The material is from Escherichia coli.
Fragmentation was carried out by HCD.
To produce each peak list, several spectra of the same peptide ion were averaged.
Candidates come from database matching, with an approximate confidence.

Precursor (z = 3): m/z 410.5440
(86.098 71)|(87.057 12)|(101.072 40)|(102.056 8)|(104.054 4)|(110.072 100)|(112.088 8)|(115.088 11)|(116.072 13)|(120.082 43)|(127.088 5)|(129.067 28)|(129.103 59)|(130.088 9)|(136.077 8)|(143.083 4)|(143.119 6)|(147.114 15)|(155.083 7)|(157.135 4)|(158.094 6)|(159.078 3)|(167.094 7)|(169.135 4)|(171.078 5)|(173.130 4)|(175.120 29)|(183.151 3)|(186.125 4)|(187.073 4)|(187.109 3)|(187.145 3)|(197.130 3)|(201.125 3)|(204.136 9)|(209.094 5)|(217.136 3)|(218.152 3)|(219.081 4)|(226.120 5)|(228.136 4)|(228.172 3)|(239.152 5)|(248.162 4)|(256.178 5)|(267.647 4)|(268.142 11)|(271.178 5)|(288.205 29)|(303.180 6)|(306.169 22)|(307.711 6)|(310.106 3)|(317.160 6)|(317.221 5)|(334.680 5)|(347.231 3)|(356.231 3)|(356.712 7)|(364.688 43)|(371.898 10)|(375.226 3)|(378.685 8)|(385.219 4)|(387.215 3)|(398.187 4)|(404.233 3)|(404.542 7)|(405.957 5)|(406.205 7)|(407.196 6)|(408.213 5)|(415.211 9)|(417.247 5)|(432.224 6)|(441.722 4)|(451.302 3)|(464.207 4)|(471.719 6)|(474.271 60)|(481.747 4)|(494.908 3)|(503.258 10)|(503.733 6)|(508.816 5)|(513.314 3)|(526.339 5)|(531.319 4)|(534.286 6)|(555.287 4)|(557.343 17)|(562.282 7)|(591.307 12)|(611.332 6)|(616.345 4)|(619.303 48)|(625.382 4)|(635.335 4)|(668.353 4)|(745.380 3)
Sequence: Q[Gln->pyro-Glu]RFFGHGELR, firm
Modifications: cyclisation to pyroglutamate on Q1; Calculated mass: 1228.6101 Da; Bonds covered: 8 of 9; Protein: Transcriptional regulator YqjI (yqjI, P64588); Organism: Escherichia coli; Residues whose order the peaks leave open: Q1-R2
Assignments:
86.098	imm L/I
102.056	imm E
110.072	imm H
112.088	imm R-17
120.082	imm F
158.094	y1-17
159.078	internal-GE-28
175.120	y1
187.073	internal-GE
268.142	b2
271.178	y2-17
288.205	y2
306.169	y5^2+
334.680	y6^2+
378.685	b6^2+
387.215	a3
398.187	b3-17
404.542	p-18^3+
407.196	b7^2+
408.213	y7^2+
415.211	b3
417.247	y3
471.719	b8^2+
474.271	y4
481.747	y8^2+
534.286	a4
562.282	b4
591.307	a5
611.332	y5
619.303	b5
668.353	y6